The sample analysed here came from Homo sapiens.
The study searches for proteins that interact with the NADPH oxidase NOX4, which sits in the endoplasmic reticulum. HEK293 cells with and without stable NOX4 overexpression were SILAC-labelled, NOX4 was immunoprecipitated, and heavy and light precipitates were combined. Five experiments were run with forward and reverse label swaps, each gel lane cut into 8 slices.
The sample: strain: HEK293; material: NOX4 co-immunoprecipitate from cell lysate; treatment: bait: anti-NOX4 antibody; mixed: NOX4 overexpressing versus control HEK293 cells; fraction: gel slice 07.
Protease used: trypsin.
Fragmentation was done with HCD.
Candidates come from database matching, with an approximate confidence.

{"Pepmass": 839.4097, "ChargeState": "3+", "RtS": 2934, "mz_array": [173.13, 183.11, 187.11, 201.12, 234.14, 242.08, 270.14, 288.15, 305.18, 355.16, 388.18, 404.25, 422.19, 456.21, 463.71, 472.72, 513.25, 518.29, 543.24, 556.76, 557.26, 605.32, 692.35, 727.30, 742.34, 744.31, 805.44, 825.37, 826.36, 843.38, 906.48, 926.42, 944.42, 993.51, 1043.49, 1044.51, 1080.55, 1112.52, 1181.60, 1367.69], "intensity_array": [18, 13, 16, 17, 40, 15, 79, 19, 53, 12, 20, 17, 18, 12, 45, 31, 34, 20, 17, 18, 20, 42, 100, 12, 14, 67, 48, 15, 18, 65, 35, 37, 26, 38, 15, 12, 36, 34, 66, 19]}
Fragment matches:
234.14 y2+
305.18 y3+
404.25 y4+
518.29 y5+
605.32 y6+
692.35 y7+
805.44 y8+
906.48 y9+
993.51 y10+
1080.55 y11+
1181.60 y12+
1367.69 y14+
288.15 y3-NH3+
173.13 int. LS-CO
183.11 int. LS-H2O
187.11 int. VS
201.12 int. LS
388.18 int. SSNV
Ranking:
* [Acetyl]-M[Oxidation]SGDLSSNVTVSVTSSTISSNVASK (prob. 90%)
Modifications: acetylation on the N-terminus and oxidation on M1 | Mass error: +4.5 ppm | Backbone bonds with an ion: 12 of 24 | Protein match: Keratin, type II cytoskeletal 2 epidermal (KRT2, P35908) | Position in protein: 491-515